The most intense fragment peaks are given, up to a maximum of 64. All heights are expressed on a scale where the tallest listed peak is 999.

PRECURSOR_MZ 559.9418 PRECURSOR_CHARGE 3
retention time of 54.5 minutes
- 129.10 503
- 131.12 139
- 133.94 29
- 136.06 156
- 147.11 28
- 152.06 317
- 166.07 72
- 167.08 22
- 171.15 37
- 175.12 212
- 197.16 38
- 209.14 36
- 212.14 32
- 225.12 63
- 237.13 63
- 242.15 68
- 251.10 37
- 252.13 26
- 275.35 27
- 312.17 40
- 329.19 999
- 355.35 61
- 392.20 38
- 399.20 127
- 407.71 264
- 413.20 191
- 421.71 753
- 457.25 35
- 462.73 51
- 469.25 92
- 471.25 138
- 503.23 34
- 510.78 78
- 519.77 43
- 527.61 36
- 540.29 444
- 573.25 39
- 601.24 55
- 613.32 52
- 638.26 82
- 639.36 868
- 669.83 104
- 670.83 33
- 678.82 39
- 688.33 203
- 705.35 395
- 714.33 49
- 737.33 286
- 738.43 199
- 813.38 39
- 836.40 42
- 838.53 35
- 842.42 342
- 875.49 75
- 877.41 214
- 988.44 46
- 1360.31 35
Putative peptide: KLDYGQHVVAGT(ph)PGR
How sure: firm, 99%
Mods: phosphorylation on T12 | Elemental formula: C70H113N22O24P | Share of listed intensity explained: 66% | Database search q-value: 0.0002 | Source protein: Eukaryotic initiation factor 4A-III (EIF4A3, P38919) | Protein positions: 152-166 | Observed mass: 1676.804 Da | Residues whose order the peaks leave open: K1-Q6, A10-T12, P13-G14
Assignments: 329.19 [y3]; 639.36 [y7-H3PO4]; 421.71 [b7^2+]; 540.29 [y6-H3PO4]; 705.35 [b6]; 842.42 [b7]; 737.33 [y7]; 175.12 [y1]; 688.33 [b6-NH3]; 738.43 [y8-H3PO4]; 413.20 [b7-NH3^2+]; 471.25 [b8^2+]; 669.83 [y13-H3PO4^2+]; 469.25 [y5-H3PO4]; 638.26 [y6]; 875.49 [y9-H3PO4]; 237.13 [HV internal]; 462.73 [b8-NH3^2+]; 836.40 [y8]; 312.17 [y3-NH3]; 209.14 [HV-CO internal]

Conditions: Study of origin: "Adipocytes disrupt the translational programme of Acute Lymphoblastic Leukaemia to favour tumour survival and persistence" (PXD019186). The sample comes from Homo sapiens. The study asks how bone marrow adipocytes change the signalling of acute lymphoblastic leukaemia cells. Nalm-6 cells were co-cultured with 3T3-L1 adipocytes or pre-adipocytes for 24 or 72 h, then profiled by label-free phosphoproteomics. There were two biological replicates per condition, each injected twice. enzyme=trypsin. MS used: Q Exactive.